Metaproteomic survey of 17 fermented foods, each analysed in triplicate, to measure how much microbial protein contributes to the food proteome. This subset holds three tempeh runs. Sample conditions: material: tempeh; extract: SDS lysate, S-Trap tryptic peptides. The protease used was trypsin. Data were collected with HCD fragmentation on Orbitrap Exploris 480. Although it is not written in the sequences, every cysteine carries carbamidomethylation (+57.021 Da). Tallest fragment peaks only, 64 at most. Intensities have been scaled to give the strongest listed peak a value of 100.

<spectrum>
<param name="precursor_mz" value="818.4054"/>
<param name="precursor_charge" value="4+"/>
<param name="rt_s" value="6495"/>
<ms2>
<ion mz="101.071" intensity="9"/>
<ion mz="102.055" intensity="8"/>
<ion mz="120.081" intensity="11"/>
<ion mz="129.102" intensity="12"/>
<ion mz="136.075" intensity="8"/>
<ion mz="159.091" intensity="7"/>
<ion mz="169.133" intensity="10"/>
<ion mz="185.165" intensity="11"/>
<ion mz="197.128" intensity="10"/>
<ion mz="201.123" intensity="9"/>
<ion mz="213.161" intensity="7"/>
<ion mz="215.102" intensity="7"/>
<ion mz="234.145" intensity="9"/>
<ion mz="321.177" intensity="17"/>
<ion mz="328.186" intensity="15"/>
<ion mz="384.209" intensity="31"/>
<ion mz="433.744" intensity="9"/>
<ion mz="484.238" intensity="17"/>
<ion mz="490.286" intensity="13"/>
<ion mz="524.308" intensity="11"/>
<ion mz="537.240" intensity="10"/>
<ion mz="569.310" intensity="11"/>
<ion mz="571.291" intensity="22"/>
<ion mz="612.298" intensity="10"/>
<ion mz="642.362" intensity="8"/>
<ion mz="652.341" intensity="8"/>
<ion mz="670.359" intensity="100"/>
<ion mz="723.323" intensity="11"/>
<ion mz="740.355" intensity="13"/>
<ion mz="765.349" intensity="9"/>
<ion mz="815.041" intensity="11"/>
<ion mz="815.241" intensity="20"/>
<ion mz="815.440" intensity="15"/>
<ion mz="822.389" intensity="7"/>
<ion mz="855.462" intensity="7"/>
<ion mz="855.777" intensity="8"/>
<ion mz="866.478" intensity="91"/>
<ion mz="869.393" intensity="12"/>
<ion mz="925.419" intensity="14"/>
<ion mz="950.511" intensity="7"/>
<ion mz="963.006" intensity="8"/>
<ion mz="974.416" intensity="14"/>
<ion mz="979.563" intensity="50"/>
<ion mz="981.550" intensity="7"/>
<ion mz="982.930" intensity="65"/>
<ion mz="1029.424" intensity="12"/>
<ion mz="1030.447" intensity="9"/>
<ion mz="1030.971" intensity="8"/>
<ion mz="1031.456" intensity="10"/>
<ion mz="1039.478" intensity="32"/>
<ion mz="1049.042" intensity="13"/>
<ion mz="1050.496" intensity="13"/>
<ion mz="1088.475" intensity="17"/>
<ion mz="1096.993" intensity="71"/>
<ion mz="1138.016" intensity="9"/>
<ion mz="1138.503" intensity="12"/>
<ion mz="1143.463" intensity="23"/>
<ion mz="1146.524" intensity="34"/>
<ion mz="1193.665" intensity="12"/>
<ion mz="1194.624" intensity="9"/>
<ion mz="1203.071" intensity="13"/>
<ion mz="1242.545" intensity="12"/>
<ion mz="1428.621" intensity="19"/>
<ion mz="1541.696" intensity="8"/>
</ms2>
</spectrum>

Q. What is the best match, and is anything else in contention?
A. TPLMQVPVLVDLN[Deamidated]GNHLWVNCEQQYSSK
Assignment confidence: 0.95

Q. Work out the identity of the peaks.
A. [(234.145, "y2"), (321.177, "y3"), (484.238, "y4"), (612.298, "y5"), (740.355, "y6"), (869.393, "y7"), (1029.424, "y8"), (1143.463, "y9"), (1242.545, "y10"), (1428.621, "y11"), (1541.696, "y12"), (925.419, "y15 2+"), (982.930, "y16 2+"), (1039.478, "y17 2+"), (1096.993, "y18 2+"), (1146.524, "y19 2+"), (1203.071, "y20 2+"), (571.291, "b5"), (670.359, "b6"), (866.478, "b8"), (979.563, "b9"), (1193.665, "b11"), (129.102, "y1-H2O"), (723.323, "y6-NH3"), (974.416, "y16-NH3 2+"), (1030.971, "y17-NH3 2+"), (1088.475, "y18-NH3 2+"), (1138.016, "y19-NH3 2+"), (652.341, "b6-H2O"), (642.362, "a6"), (169.133, "VP-CO internal"), (185.165, "VL-CO internal"), (197.128, "VP internal"), (213.161, "VL internal"), (215.102, "VD internal"), (328.186, "LVD internal"), (524.308, "PVLVD internal"), (569.310, "PLMQV internal"), (101.071, "immonium Q"), (102.055, "immonium E"), (136.075, "immonium Y"), (159.091, "immonium W")]

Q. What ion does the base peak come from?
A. m/z 670.359 represents b6, namely the first 6 residues (TPLMQV), charge 1+.

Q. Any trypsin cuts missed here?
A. None were missed.

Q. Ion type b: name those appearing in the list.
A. b5, b6, b8, b9 and b11.